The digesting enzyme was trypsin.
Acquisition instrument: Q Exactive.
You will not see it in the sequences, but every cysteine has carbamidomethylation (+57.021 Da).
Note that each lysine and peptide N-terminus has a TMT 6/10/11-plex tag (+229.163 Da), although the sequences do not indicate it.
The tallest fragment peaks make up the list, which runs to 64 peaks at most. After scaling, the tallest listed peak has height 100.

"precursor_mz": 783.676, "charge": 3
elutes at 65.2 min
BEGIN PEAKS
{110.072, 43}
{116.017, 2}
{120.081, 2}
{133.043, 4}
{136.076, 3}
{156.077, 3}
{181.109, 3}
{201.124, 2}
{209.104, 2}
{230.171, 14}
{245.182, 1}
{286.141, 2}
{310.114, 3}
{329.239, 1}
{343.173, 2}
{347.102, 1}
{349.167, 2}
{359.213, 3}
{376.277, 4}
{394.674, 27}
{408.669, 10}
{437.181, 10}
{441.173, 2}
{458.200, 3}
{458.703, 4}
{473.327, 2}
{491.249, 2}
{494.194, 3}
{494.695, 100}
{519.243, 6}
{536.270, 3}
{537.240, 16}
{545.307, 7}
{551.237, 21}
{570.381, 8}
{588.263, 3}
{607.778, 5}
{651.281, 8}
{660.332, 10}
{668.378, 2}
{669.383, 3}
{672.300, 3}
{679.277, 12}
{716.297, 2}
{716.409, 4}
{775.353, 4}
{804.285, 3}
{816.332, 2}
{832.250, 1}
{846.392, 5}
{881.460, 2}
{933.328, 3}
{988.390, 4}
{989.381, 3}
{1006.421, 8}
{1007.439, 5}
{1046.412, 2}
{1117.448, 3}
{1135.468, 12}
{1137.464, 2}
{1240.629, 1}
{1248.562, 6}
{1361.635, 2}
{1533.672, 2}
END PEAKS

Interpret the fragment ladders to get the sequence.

The precursor's neutral mass is 2348.006 Da, given m/z 783.676 and charge 3+.

y-ion series, C-terminus onward, starting at 19.018 (water plus a proton):
y? 545.307: +526.289 = residues not identified by this step
y? 660.332: +115.025 = D
y? 775.353: +115.021 = D
y? 846.392: +71.039 = A
y? 1006.421: +160.029 = C(+57.02)
y? 1135.468: +129.047 = E
y? 1248.562: +113.094 = L/I
y? 1361.635: +113.073 = L/I
y? 1533.672: +172.037 = a mass that would fit D + G
From the final y ion to the full peptide (MH+): 815.34 = residues not identified by this step

b-ion ladder, read starting at the N-terminus, from a single proton (1.007):
b1 359.213: +358.206 = E with the terminal +229.16
b2 519.243: +160.030 = C(+57.02)
b3 679.277: +160.034 = C(+57.02)
b4 816.332: +137.055 = H
b6 988.390: +172.058 = a mass that would fit D + G

Combined: ECCH[172.058 Da]LLECADD[526.289 Da]. These steps give only the mass of each gap. Leu and Ile weigh the same, so both are written L.

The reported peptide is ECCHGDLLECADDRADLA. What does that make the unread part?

The gap of 172.058 is GD, calculated 172.048.
The gap of 526.289 is RADLA, calculated 526.286.
The peptide's calculated mass is 2348.003 Da.

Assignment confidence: 0.99
Matched peaks:
- 110.07: imm(H)
- 133.04: imm(C(cam))
- 230.17: whole tag
- 286.14: internal GDL
- 310.11: internal HGD
- 343.17: internal DRA
- 347.10: internal CAD
- 359.21: b1
- 408.67: b4++
- 437.18: b5++
- 458.20: internal ADDR
- 491.25: a2
- 494.70: b6++
- 519.24: b2
- 545.31: y5
- 551.24: b7++
- 607.78: b8++
- 651.28: a3
- 660.33: y6
- 672.30: b9++
- 679.28: b3
- 775.35: y7
- 816.33: b4
- 846.39: y8
- 988.39: b6
- 1006.42: y9
- 1117.45: y10-H2O
- 1135.47: y10
- 1248.56: y11
- 1361.64: y12
- 1533.67: y14